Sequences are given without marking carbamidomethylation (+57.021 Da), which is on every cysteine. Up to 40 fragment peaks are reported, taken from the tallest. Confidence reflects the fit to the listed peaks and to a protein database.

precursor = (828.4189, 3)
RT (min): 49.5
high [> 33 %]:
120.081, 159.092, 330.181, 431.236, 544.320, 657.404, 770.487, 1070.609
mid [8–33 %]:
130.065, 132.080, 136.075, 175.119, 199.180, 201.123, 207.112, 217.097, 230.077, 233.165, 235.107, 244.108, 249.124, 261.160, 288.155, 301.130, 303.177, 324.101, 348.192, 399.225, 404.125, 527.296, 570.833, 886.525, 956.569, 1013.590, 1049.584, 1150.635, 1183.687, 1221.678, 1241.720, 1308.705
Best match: IFSVYCDQETGLGGWLLIQQR
Match confidence: almost certain, 99%
Competing matches: none found
Modified residues: only the fixed ones; Molecular formula: C112H171N29O33S; Error: +1.4 ppm; Bond coverage: 12 of 20
Assigned peaks: 120.081 -> imm. F; 136.075 -> imm. Y; 159.092 -> imm. W; 175.119 -> y(1); 207.112 -> internal-FS-28; 217.097 -> internal-FS-18; 233.165 -> a(2); 235.107 -> internal-FS; 244.108 -> internal-GW; 261.160 -> b(2); 301.130 -> internal-GGW; 303.177 -> y(2); 324.101 -> internal-YC; 330.181 -> b(3)-18; 348.192 -> b(3); 404.125 -> internal-CDQ; 431.236 -> y(3); 527.296 -> y(4)-17; 544.320 -> y(4); 657.404 -> y(5); 770.487 -> y(6); 956.569 -> y(7); 1013.590 -> y(8); 1070.609 -> y(9); 1183.687 -> y(10)

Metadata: Enzyme used for proteolysis: trypsin. The instrument was Q Exactive.